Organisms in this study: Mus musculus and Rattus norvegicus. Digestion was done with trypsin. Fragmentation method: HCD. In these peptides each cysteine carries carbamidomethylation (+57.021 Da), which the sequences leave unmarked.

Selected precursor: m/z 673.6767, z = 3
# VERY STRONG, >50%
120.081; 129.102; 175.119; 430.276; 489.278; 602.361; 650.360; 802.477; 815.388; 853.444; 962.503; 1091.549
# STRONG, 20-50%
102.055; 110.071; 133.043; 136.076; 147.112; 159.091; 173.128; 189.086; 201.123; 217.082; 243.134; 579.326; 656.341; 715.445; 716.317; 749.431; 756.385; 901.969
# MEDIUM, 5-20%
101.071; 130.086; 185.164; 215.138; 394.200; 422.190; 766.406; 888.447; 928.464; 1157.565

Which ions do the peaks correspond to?
y1 +R = 175.12, y4 +NSI = 489.28, y5 +I = 602.36, y6 +L = 715.45, y7 +S = 802.48, y8 +C = 962.50, y9 +E = 1091.55, y16^2+ = 901.97, b2 +SE = 217.08, b7 = 716.32, b8 +V = 815.39, b9 +L = 928.46, a2 = 189.09, internal SL-28 = 173.13, internal SL = 201.12, internal LE-28 = 215.14, internal LE = 243.13, Imm-Q = 101.07, Imm-E = 102.06, Imm-C(cam) = 133.04

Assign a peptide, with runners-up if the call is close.
#1 SEGKEGQVLECSLINSIR: near certain

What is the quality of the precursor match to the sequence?
The calculated value is m/z 673.6774, and the resulting error is -1.0 ppm.

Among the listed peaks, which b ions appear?
b2, b7, b8 and b9.

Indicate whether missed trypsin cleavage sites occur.
n = 1; after K4.

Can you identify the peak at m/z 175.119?
At m/z 175.119 the ion is y1, which denotes the last residue (R), charge 1+.